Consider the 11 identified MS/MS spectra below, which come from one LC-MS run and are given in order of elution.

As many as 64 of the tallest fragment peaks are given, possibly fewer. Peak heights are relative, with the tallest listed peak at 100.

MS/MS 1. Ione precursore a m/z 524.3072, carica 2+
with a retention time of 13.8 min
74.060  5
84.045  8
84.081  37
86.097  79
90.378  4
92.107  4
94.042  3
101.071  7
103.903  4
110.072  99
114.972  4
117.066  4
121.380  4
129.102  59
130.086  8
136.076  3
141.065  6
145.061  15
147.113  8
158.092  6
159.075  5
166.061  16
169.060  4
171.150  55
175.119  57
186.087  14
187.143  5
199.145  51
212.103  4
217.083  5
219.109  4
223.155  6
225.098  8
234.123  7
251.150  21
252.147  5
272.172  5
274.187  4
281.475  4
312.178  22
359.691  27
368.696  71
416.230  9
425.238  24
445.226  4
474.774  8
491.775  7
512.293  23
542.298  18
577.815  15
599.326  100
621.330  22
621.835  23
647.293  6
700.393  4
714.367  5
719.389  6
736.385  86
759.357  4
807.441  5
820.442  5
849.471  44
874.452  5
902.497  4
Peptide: VVIHSSIHR
Match confidence: 99%
Molecular formula: C46H78N16O12
Mass error: +1.3 ppm
Backbone bonds with an ion: 7 of 8
From protein: EIF3M (MEDL_783, A0A8S3PUC6)
Taxon: Mytilus edulis
Marked peaks: 86.10 imm(L/I) | 110.07 imm(H) | 158.09 y1-NH3 | 171.15 a2 | 175.12 y1 | 199.15 b2 | 223.16 IH-CO internal | 225.10 HS internal | 251.15 IH internal | 312.18 y2 | 359.69 y6-H2O(2+) | 368.70 y6(2+) | 416.23 y7-H2O(2+) | 425.24 y7(2+) | 474.77 y8(2+) | 512.29 y4 | 599.33 y5 | 736.39 y6 | 849.47 y7

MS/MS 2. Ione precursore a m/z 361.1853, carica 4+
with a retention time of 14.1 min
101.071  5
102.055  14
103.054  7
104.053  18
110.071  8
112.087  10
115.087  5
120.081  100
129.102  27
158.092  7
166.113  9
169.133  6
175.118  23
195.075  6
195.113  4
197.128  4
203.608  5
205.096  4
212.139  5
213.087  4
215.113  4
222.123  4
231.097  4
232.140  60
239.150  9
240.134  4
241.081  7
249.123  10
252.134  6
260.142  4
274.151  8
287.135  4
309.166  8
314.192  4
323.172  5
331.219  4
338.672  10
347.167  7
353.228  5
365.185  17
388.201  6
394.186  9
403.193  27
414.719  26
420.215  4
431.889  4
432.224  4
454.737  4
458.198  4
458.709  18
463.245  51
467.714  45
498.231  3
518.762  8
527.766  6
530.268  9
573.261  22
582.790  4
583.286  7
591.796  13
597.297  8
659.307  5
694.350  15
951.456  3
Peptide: MKQEPVRPEDGR
Match confidence: 99%
Molecular formula: C59H100N20O20S
Mass error: -1.6 ppm
Backbone bonds with an ion: 9 of 11
From protein: RHOA (MEDL_52839, A0A8S3U317)
Taxon: Mytilus edulis
Marked peaks: 101.07 imm(Q) | 102.06 imm(E) | 104.05 imm(M) | 112.09 imm(R-NH3) | 158.09 y1-NH3 | 175.12 y1 | 215.11 y2-NH3 | 232.14 y2 | 260.14 b2 | 287.14 y5(2+) | 309.17 y8(3+) | 347.17 y3 | 353.23 PVR internal | 365.19 y6(2+) | 388.20 b3 | 414.72 y7(2+) | 458.20 y4-H2O | 463.25 y8(2+) | 498.23 RPED internal | 518.76 y9-H2O(2+) | 527.77 y9(2+) | 573.26 y5 | 582.79 y10-H2O(2+) | 583.29 y10-NH3(2+) | 591.80 y10(2+) | 694.35 PVRPED internal

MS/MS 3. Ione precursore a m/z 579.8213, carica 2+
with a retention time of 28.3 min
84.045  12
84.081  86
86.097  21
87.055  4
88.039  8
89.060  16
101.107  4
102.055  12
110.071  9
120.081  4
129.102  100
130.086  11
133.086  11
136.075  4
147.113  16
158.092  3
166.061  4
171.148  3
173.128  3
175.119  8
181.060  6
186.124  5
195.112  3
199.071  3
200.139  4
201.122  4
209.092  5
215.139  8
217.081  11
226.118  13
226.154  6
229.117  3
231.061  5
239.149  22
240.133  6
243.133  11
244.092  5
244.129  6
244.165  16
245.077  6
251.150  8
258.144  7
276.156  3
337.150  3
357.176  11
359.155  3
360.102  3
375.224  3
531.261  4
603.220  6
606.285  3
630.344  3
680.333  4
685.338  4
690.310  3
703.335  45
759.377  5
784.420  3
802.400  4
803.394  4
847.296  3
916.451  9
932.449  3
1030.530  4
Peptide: KNEEIAVVEK
Match confidence: 90%
Molecular formula: C50H87N13O18
Mass error: -1.0 ppm
Backbone bonds with an ion: 4 of 9
Marked peaks: 84.05 imm(E-H2O) | 84.08 imm(K-NH3) | 86.10 imm(L/I) | 87.06 imm(N) | 101.11 a1 | 102.06 imm(E) | 129.10 y1-H2O | 130.09 y1-NH3 | 147.11 y1 | 226.12 b2-NH3 | 258.14 y2-H2O | 276.16 y2 | 375.22 y3 | 784.42 b7 | 1030.53 y9

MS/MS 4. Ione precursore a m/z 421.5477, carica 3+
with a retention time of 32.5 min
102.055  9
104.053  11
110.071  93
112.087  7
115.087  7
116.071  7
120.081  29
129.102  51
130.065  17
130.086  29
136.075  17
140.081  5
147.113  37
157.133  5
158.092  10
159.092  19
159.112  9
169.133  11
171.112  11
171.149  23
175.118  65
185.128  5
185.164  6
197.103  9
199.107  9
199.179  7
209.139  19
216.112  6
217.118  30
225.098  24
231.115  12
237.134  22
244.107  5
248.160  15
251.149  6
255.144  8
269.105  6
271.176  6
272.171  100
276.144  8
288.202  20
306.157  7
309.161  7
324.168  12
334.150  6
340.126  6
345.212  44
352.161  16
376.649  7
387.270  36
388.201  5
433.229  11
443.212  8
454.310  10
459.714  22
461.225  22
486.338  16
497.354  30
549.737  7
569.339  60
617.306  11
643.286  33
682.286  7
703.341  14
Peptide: HVSHVGWDPTK
Match confidence: 99%
Molecular formula: C57H83N17O16
Mass error: +0.7 ppm
Backbone bonds with an ion: 8 of 10
From protein: WASL (MEDL_1596, A0A8S3PQY8)
Taxon: Mytilus edulis
Marked peaks: 110.07 imm(H) | 116.07 y2-NH3(2+) | 129.10 y1-H2O | 130.09 y1-NH3 | 147.11 y1 | 159.09 imm(W) | 209.14 a2 | 231.12 b4(2+) | 237.13 b2 | 248.16 y2 | 306.16 b3-H2O | 309.16 b6(2+) | 324.17 b3 | 345.21 y3 | 433.23 a4 | 443.21 b4-H2O | 459.71 b8(2+) | 461.23 b4 | 703.34 y6

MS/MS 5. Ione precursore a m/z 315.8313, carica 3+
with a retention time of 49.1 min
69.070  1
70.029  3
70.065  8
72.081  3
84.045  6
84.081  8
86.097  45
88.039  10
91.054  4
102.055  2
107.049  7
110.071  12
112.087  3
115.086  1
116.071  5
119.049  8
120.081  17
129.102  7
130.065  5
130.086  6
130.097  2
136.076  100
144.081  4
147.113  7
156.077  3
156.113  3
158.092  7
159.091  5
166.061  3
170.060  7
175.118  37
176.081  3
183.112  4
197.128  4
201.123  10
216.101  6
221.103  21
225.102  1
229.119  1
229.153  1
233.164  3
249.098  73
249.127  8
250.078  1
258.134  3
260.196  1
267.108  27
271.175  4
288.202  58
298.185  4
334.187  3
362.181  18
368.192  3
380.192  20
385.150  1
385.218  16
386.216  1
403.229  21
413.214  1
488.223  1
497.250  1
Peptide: EHLYDLR
Match confidence: 95%
Molecular formula: C42H64N12O13
Mass error: +0.5 ppm
Backbone bonds with an ion: 5 of 6
From protein: Epsin-1,ENTH domain-containing protein C794.11c,Epsin,ENTH domain-containing protein 1,Epsin-2,Epsin-3,Clathrin interactor 1 (MEDL_34640, A0A8S3SKC7)
Taxon: Mytilus edulis
Marked peaks: 84.05 imm(E-H2O) | 86.10 imm(L/I) | 88.04 imm(D) | 102.06 a1 | 110.07 imm(H) | 112.09 imm(R-NH3) | 136.08 imm(Y) | 158.09 y1-NH3 | 175.12 y1 | 201.12 DL-CO internal | 229.12 DL internal | 249.10 b2-H2O | 267.11 b2 | 271.18 y2-NH3 | 288.20 y2 | 362.18 b3-H2O | 380.19 b3 | 385.22 y3-H2O | 403.23 y3

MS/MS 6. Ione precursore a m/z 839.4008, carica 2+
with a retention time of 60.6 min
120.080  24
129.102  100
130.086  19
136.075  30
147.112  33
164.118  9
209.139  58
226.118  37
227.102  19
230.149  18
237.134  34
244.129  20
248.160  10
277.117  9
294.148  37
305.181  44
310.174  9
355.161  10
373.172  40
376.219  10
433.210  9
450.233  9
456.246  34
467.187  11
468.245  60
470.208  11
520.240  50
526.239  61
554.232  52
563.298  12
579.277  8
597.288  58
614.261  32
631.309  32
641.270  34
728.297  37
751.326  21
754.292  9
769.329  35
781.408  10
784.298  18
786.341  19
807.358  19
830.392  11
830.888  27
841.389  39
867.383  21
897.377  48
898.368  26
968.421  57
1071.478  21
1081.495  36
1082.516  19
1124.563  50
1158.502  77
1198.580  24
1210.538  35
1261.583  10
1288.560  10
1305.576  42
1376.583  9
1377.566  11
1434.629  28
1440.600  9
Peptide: (pyro)-QGTFHSQQAIEYGTK
Match confidence: 99%
Molecular formula: C74H108N20O25
Mass error: +4.5 ppm
Backbone bonds with an ion: 11 of 14
From protein: Succinate--CoA ligase [ADP/GDP-forming] subunit alpha, mitochondrial (MEDL_16659, A0A8S3R089)
Taxon: Mytilus edulis
Marked peaks: 120.08 imm(F) | 129.10 y1-H2O | 130.09 y1-NH3 | 136.08 imm(Y) | 147.11 y1 | 230.15 y2-H2O | 248.16 y2 | 305.18 y3 | 450.23 y4-H2O | 468.25 y4 | 526.24 a5 | 554.23 b5 | 579.28 y5-H2O | 597.29 y5 | 631.31 y11(2+) | 641.27 b6 | 751.33 b7-H2O | 769.33 b7 | 781.41 y7 | 830.39 prec-H2O(2+) | 830.89 prec-NH3(2+) | 897.38 b8 | 968.42 b9 | 1081.50 b10 | 1124.56 y10 | 1210.54 b11

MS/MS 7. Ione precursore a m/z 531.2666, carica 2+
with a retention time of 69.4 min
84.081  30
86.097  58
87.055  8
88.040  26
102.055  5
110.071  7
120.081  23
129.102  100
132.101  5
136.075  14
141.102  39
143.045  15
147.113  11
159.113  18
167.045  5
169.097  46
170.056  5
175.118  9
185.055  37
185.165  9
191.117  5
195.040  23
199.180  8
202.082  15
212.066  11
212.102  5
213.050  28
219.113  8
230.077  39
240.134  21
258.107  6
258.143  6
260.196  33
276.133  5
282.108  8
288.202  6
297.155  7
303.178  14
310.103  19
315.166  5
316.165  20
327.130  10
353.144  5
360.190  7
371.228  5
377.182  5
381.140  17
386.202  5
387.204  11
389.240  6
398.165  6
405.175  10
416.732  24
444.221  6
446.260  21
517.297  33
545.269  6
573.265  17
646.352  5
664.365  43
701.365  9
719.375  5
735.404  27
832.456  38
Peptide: DNPAFAGEKL
Match confidence: 99%
Molecular formula: C47H72N12O16
Mass error: -0.3 ppm
Backbone bonds with an ion: 8 of 9
From protein: SLC2A13 (MEDL_59135, A0A8S3UP25)
Taxon: Mytilus edulis
Marked peaks: 84.08 imm(K-NH3) | 86.10 imm(L/I) | 87.06 imm(N) | 88.04 a1 | 102.06 imm(E) | 120.08 imm(F) | 132.10 y1 | 141.10 PA-CO internal | 169.10 PA internal | 191.12 AF-CO internal | 202.08 a2 | 212.07 b2-H2O | 212.10 NP internal | 213.05 b2-NH3 | 219.11 AF internal | 230.08 b2 | 240.13 EK-H2O internal | 258.11 AGE internal | 258.14 EK internal | 260.20 y2 | 276.13 FAG internal | 297.16 GEK-H2O internal | 310.10 b3-NH3 | 315.17 GEK internal | 316.17 PAF internal | 327.13 b3 | 371.23 y3-H2O | 381.14 b4-NH3 | 386.20 AGEK internal | 387.20 PAFA internal | 389.24 y3 | 398.17 b4 | 405.18 FAGE internal | 416.73 y8(2+) | 444.22 PAFAG internal | 446.26 y4 | 517.30 y5 | 573.27 PAFAGE internal | 646.35 y6-H2O | 664.37 y6 | 735.40 y7 | 832.46 y8

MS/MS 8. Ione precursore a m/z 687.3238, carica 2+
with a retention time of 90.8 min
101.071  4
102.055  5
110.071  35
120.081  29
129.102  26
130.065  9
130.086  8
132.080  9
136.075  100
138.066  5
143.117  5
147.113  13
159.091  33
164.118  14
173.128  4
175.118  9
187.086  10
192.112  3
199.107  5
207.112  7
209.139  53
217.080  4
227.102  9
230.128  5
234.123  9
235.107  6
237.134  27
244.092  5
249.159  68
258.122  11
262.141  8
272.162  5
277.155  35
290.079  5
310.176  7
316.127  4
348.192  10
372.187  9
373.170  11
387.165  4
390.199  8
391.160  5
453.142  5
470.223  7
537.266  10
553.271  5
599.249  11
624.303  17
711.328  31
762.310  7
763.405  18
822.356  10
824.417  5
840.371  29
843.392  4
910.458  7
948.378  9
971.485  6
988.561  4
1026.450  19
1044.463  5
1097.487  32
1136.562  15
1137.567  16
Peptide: LYAWESSFQDK
Match confidence: 99%
Molecular formula: C64H88N14O20
Mass error: +2.3 ppm
Backbone bonds with an ion: 9 of 10
From protein: ABC-type glutathione-S-conjugate transporter (MEDL_3617, A0A8S3PYI9)
Taxon: Mytilus edulis
Marked peaks: 101.07 imm(Q) | 102.06 imm(E) | 120.08 imm(F) | 129.10 y1-H2O | 130.09 y1-NH3 | 136.08 imm(Y) | 147.11 y1 | 159.09 imm(W) | 207.11 YA-CO internal | 217.08 ES internal | 230.13 AW-CO internal | 235.11 YA internal | 244.09 QD internal | 249.16 a2 | 258.12 AW internal | 262.14 y2 | 277.16 b2 | 316.13 WE internal | 348.19 b3 | 372.19 y3-H2O | 373.17 y3-NH3 | 387.17 AWE internal | 390.20 y3 | 391.16 FQD internal | 537.27 y4 | 624.30 y5 | 711.33 y6 | 822.36 y7-H2O | 840.37 y7 | 1026.45 y8 | 1097.49 y9

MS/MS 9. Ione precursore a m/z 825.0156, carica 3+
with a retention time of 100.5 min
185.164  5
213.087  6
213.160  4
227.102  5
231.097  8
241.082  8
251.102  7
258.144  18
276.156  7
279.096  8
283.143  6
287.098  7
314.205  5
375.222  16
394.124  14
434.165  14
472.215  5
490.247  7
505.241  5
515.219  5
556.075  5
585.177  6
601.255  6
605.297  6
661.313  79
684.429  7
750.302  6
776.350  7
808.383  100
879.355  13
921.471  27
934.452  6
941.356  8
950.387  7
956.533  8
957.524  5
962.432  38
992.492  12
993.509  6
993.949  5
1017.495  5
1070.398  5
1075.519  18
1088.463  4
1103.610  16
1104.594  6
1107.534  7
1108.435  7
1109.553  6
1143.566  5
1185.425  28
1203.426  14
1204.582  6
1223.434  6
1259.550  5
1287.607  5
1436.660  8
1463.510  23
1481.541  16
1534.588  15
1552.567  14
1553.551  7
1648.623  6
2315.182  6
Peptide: EEDNDERAEDYDALFGNDVEK
Match confidence: 90%
Molecular formula: C102H149N27O45
Mass error: +2.0 ppm
Backbone bonds with an ion: 9 of 20
From protein: ABCA5 (MEDL_57467, A0A8S3UP62)
Taxon: Mytilus edulis
Marked peaks: 231.10 a2 | 241.08 b2-H2O | 251.10 DY-CO internal | 258.14 y2-H2O | 276.16 y2 | 279.10 DY internal | 287.10 GND internal | 375.22 y3 | 394.12 DYD internal | 434.17 FGND internal | 472.22 DERA internal | 490.25 y4 | 515.22 NDER internal | 585.18 b5-H2O | 661.31 y6 | 808.38 y7 | 921.47 y8 | 941.36 b8-H2O | 992.49 y9 | 1070.40 b9-H2O | 1107.53 y10 | 1185.43 b10-H2O | 1203.43 b10 | 1463.51 b12-H2O | 1481.54 b12 | 1552.57 b13 | 1648.62 b14-NH3
Apparently also in the isolation window: LVTMQIWDTAGQER, 2+, precursor 824.41. Ions: 213.16 b2 | 314.21 b3 | 776.35 y7 | 962.43 y8 | 1075.52 y9

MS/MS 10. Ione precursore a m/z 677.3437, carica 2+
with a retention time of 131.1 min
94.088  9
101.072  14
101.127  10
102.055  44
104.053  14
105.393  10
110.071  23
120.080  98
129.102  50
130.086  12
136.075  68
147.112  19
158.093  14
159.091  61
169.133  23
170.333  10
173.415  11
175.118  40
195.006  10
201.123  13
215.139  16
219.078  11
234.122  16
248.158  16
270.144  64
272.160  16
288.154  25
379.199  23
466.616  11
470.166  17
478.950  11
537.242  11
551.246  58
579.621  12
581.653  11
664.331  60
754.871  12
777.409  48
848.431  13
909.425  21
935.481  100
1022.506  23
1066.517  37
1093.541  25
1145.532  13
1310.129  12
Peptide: SSLMSAILGDMTK
Match confidence: 99%
Molecular formula: C56H100N14O20S2
Mass error: +3.6 ppm
Backbone bonds with an ion: 8 of 12
Marked peaks: 104.05 imm(M) | 129.10 y1-H2O | 130.09 y1-NH3 | 147.11 y1 | 248.16 y2 | 270.14 b3-H2O | 272.16 SAI internal | 288.15 b3 | 379.20 y3 | 551.25 y5 | 664.33 y6 | 777.41 y7 | 935.48 y9 | 1066.52 y10

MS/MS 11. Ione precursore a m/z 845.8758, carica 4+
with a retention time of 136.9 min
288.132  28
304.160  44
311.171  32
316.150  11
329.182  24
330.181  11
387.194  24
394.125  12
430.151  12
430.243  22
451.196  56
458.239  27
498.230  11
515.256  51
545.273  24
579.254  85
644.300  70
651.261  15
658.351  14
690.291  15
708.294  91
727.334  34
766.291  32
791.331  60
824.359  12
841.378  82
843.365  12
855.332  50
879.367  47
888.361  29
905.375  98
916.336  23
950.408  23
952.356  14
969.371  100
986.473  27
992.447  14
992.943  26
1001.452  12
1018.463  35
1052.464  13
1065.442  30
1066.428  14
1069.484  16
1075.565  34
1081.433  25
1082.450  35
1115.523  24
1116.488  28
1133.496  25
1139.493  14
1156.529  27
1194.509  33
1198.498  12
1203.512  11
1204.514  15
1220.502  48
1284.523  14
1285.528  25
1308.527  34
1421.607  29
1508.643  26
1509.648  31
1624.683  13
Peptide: GLGTFSLNEDALKDEYDDLSDLNM(ox)EQM(ox)ER
Match confidence: 90%
Molecular formula: C140H218N36O57S2
Mass error: +1.0 ppm
Backbone bonds with an ion: 10 of 28
From protein: PGRMC1_2 (MEDL_12809, A0A8S3QME0)
Taxon: Mytilus edulis
Marked peaks: 304.16 y2 | 311.17 b4-H2O | 316.15 DLS internal | 329.18 b4 | 394.13 YDD internal | 451.20 y3 | 458.24 b5-H2O | 515.26 y4-CH4SO | 545.27 b6-H2O | 579.25 y4 | 644.30 y5-CH4SO | 658.35 b7-H2O | 690.29 y5-H2O | 708.29 y5 | 791.33 y6-CH4SO | 841.38 prec-H2O(4+) | 855.33 y6 | 905.38 y7-CH4SO | 952.36 y7-NH3 | 969.37 y7 | 992.45 b18(2+) | 992.94 b18(2+)+i | 1018.46 y8-CH4SO | 1065.44 y8-NH3 | 1082.45 y8 | 1284.52 y10

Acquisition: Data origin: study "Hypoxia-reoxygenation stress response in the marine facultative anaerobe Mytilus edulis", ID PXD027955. The sample originates from Mytilus edulis. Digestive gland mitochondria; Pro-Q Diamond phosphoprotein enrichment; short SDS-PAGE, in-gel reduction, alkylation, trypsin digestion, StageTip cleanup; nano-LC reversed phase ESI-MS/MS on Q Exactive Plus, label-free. Sample details: material: digestive gland mitochondria; extract: phosphoprotein enrichment; treatment: hypoxia-reoxygenation (10 min anoxia, 15 min reoxygenation). Peptides were produced with trypsin as the protease.